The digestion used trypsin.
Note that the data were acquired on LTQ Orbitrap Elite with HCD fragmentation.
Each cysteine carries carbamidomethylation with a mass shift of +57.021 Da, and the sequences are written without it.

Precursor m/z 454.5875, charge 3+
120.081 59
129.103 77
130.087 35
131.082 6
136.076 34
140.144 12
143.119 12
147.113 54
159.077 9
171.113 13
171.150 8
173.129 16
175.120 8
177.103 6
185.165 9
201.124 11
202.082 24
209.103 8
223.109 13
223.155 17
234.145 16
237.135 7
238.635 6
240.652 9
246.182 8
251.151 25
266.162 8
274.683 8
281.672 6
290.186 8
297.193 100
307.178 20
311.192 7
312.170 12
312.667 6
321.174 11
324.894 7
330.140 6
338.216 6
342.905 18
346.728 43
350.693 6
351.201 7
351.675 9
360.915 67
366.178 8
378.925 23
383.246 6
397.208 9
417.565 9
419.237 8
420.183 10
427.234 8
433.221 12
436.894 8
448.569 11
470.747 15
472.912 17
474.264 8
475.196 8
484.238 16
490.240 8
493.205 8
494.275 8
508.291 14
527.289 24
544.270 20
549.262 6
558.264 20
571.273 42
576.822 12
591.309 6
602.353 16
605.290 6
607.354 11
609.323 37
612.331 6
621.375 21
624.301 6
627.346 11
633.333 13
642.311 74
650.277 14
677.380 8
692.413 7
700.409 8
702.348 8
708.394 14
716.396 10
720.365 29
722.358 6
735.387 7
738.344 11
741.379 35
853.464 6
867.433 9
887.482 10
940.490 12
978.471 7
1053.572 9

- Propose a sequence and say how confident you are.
  HKELIVASSYSK
How sure: 99%

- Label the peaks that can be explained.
  147.113 y1, 234.145 y2, 397.208 y3, 484.238 y4, 571.273 y5, 642.311 y6, 741.379 y7, 266.162 b2, 508.291 b4, 621.375 b5, 311.192 b5 2+, 129.103 y1-H2O, 130.087 y1-NH3, 624.301 y6-H2O, 474.264 b9-H2O 2+, 136.076 imm(Y)

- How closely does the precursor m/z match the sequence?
  Error +4.1 ppm vs. calculated m/z 454.5856.

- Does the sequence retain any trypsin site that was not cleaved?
  The chain stayed uncut after K2, which makes 1.